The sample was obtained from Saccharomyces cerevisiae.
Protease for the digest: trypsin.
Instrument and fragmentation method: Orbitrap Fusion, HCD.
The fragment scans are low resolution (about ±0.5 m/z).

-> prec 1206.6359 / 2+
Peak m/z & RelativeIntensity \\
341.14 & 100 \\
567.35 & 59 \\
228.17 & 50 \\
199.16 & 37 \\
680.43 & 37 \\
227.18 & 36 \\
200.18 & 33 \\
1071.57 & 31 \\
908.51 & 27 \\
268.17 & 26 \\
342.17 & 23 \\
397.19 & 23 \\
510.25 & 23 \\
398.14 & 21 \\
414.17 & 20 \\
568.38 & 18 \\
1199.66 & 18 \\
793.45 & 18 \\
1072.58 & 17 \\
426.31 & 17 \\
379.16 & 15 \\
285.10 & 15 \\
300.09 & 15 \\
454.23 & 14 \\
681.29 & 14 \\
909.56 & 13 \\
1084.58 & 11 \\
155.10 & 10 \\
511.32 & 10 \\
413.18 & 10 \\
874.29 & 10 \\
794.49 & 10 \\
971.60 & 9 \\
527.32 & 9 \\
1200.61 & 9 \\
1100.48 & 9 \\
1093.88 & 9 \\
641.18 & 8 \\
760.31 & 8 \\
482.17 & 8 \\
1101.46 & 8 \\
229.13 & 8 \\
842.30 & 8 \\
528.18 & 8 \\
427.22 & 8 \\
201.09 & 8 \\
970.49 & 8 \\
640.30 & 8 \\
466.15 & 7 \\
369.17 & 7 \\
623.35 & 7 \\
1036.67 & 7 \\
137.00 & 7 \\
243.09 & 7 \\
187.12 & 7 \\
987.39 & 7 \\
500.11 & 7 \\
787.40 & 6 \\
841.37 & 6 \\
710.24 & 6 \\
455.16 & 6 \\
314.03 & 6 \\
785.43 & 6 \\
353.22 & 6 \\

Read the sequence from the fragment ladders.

The precursor's neutral mass is 2411.257 Da, given m/z 1206.6359 and charge 2+.

Series: y; read from: C-terminus; start: water plus a proton (19.018):
y ion 155.10: +136.08 = an unread stretch
y ion 268.17: +113.07 = L/I
y ion 397.19: +129.02 = E
y ion 510.25: +113.06 = L/I
y ion 567.35: +57.10 = G
y ion 680.43: +113.08 = L/I
y ion 793.45: +113.02 = L/I
y ion 908.51: +115.06 = D
y ion 1071.57: +163.06 = Y
y ion 1199.66: +128.09 = K/Q
Remaining mass between the last y ion and MH+: 1212.60 = an unread stretch

Reading the b ions from the N-terminus, with a proton (1.007) as the start:
b2 227.18: +226.17 = a gap (could be E + P, or L/I + L/I, in either order)
b3 341.14: +113.96 = N
b4 454.23: +113.09 = L/I
b5 511.32: +57.09 = G
b6 640.30: +128.98 = E
b8 842.30: +202.00 = a gap (could be A + M, or D + S, or T + T, in either order)
b10 1100.48: +258.18 = maybe E + E

b 1100.48 plus y 1199.66 differs from the neutral mass plus two protons by 113.13 = L/I

Partial sequence: {226.17}NLGE{202.00}{258.18}L(K/Q)YDLLGLEL{136.08}. Mass does not tell L from I, so L stands for either.

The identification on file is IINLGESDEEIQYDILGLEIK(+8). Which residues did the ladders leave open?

226.17: II, 226.168 by calculation
202.00: SD, 202.059 by calculation
258.18: EE, 258.085 by calculation
136.08: K(+8), 136.109 by calculation
Peptide mass: 2411.256 Da (calculated).

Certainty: 0.99
Explained peaks: 341.14 b3; 567.35 y5; 199.16 a2; 680.43 y6; 227.18 b2; 1071.57 y9; 908.51 y8; 268.17 y2; 397.19 y3; 510.25 y4; 568.38 y5 M+1; 1199.66 y10; 793.45 y7; 1072.58 y9 M+1; 426.31 a4; 379.16 y3-H2O; 454.23 b4; 681.29 y6 M+1; 909.56 y8 M+1; 1084.58 y19-H2O^2; 155.10 y1; 511.32 b5; 794.49 y7 M+1; 1200.61 y10 M+1; 1100.48 b10; 842.30 b8; 640.30 b6; 623.35 b6-NH3; 1036.67 y18^2; 137.00 y1-H2O; 710.24 b7-NH3